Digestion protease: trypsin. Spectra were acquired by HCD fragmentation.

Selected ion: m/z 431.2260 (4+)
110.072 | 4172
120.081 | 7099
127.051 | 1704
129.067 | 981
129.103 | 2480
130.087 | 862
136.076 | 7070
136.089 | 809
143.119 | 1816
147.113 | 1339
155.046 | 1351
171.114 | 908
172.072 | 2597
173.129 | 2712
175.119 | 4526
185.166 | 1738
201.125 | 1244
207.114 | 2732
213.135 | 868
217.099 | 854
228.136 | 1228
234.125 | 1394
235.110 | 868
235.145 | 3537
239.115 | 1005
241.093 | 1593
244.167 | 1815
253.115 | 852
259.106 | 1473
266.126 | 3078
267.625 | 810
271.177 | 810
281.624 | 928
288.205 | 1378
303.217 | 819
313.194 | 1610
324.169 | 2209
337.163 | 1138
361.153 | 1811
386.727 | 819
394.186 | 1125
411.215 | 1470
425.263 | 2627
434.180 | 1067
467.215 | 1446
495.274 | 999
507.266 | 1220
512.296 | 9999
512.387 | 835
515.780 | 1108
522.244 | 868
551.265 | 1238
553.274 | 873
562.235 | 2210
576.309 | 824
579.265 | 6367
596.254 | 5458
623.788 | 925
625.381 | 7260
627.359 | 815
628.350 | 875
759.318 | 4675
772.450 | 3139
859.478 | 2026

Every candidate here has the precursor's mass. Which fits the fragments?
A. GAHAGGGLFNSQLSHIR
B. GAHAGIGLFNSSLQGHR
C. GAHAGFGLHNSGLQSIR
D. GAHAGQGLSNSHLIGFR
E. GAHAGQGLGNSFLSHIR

Option E. Totals of matched b and y ions: 11 for A, 6 for B, 6 for C, 8 for D and 17 for E.

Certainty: confident, 99%
Ions assigned: y4 (512.30), y5 (625.38), F immonium (120.08), b7 (579.27), y1 (175.12), H immonium (110.07), y6 (772.45), b3 (266.13), internal SF-CO (207.11), internal LS-CO (173.13), y3 (425.26), internal GN (172.07), b7-NH3 (562.24), y7 (859.48), internal GL-CO (143.12), y5²⁺ (313.19), internal GNS-H2O (241.09), internal GNS (259.11), b11-NH3²⁺ (467.22), y2 (288.21), internal LS (201.13), internal GLG (228.14), y9-NH3²⁺ (507.27), b4 (337.16), b5 (394.19), y9²⁺ (515.78), y4-NH3 (495.27), b2 (129.07), b7-NH3²⁺ (281.62), internal GL (171.11), internal SF (235.11), b6 (522.24), y3²⁺ (213.14), internal SF-H2O (217.10), b6-NH3²⁺ (253.12), y6²⁺ (386.73), y2-NH3 (271.18)